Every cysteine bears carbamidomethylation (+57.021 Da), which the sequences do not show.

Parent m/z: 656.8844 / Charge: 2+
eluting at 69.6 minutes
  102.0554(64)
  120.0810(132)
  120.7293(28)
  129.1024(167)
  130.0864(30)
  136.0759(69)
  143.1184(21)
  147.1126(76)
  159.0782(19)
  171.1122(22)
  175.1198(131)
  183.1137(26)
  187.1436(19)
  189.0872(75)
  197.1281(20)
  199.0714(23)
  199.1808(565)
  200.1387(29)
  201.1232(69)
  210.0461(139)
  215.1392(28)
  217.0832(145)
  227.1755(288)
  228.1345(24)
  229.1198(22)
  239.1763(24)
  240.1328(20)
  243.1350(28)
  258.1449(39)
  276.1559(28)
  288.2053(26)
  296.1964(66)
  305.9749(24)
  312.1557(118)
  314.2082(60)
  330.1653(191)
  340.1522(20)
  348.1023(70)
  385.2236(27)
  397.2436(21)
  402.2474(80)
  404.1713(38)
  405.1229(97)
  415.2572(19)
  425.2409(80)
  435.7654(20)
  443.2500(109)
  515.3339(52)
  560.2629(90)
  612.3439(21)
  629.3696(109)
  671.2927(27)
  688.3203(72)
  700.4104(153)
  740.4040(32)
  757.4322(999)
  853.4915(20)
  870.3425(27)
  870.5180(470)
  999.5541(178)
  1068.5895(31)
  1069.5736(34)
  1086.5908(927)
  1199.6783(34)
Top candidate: ILSELGANINIR (99%)
Modified residues: none
Molecular formula: C57H101N17O18
Monoisotopic mass: 1311.7510 Da
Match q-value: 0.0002
Protein: Trans-4-hydroxy-L-proline dehydratase activating enzyme (pflE, A0A069AMK2)
Residues: 209-220
Observed mass: 1311.754 Da
Residues the ladder does not order: none
Matched peaks:
175.1198	y1+
288.2053	y2+
402.2474	y3+
515.3339	y4+
629.3696	y5+
700.4104	y6+
757.4322	y7+
870.5180	y8+
435.7654	y8++
999.5541	y9+
1086.5908	y10+
1199.6783	y11+
227.1755	b2+
314.2082	b3+
443.2500	b4+
385.2236	y3-NH3+
612.3439	y5-NH3+
740.4040	y7-NH3+
853.4915	y8-NH3+
1068.5895	y10-H2O+
1069.5736	y10-NH3+
296.1964	b3-H2O+
425.2409	b4-H2O+
199.1808	a2+
415.2572	a4+
143.1184	LG-CO internal
171.1122	LG internal
183.1137	LS-H2O internal
189.0872	SE-CO internal
199.0714	SE-H2O internal
200.1387	NI-CO internal
201.1232	LS internal
215.1392	EL-CO internal
217.0832	SE internal
228.1345	NI internal
243.1350	EL internal
312.1557	LSE-H2O internal
330.1653	LSE internal
102.0554	imm E

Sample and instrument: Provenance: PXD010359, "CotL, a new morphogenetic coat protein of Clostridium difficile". The sample comes from Clostridioides difficile 630. Spore protein pellets in 8 M urea/100 mM NH4HCO3, sonicated, reduced (TCEP), alkylated (iodoacetamide), digested with Lys-C then trypsin, C18 desalted; nLC-1000 coupled to Q Exactive HF, DDA. Conditions of this sample: strain: 630; material: spores; extract: total spore proteins, urea 8 M. Protease used: trypsin. Instrument and fragmentation method: Q Exactive HF, HCD.